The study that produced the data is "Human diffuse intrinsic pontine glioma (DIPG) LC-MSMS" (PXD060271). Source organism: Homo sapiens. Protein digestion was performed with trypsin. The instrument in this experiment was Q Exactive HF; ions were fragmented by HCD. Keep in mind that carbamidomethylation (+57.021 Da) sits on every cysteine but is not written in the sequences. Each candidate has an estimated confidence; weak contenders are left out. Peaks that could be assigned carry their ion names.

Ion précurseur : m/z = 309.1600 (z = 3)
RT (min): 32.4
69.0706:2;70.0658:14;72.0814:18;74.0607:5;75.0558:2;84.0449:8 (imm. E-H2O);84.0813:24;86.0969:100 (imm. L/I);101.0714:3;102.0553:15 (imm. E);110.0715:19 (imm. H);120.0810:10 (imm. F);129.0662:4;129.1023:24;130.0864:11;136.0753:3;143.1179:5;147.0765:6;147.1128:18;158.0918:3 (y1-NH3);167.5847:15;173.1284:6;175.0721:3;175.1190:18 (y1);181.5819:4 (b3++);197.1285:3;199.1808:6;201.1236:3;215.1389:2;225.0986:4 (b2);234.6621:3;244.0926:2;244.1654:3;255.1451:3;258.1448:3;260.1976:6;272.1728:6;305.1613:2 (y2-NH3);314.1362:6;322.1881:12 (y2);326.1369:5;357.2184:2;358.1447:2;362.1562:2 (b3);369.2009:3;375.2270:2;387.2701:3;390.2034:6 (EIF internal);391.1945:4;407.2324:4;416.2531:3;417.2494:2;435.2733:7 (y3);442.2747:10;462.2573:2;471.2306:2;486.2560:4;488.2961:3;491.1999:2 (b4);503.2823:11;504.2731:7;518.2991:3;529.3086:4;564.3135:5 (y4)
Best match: HSHEIFR (prob. 98%)
PTMs: none | Elemental formula: C41H60N14O11 | Theoretical neutral mass: 924.4566 Da | Precursor mass error: +1.7 ppm | Cleavages seen: 5 of 6 | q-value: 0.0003 | From protein: Transcription termination factor 1 (TTF1, Q15361) | Order not fixed by the main ion series: H1-S2